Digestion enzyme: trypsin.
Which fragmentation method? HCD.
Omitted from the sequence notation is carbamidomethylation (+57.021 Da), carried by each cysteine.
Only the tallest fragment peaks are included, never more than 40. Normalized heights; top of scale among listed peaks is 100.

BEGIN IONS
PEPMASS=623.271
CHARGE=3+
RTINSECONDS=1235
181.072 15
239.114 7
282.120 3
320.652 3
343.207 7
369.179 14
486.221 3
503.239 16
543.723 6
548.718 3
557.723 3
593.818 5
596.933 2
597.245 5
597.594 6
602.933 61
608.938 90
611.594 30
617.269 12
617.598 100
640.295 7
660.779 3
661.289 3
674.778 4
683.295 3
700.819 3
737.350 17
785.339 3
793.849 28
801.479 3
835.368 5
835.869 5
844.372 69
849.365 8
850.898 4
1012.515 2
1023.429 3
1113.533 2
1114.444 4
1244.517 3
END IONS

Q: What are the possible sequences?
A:
  [+43.0058]-HTGERPYSCPHCPAR (99%)

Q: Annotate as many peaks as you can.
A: 343.21 -> y(3); 503.24 -> y(4); 640.30 -> y(5); 320.65 -> y(5)++; 737.35 -> y(6); 369.18 -> y(6)++; 1244.52 -> y(10); 700.82 -> y(11)++; 793.85 -> y(13)++; 844.37 -> y(14)++; 181.07 -> b(1); 282.12 -> b(2); 486.22 -> b(8)++; 683.30 -> b(11)++; 785.34 -> y(13)-NH3++; 835.37 -> y(14)-H2O++; 835.87 -> y(14)-NH3++; 1114.44 -> b(9)-NH3; 557.72 -> b(9)-NH3++; 674.78 -> b(11)-NH3++; 617.27 -> precursor-H2O+++; 617.60 -> precursor-NH3+++

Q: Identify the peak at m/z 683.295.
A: Assignment for m/z 683.295: b(11)++, i.e. the first 11 residues (HTGERPYSCPH), charge 2+.

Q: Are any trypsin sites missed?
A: None present.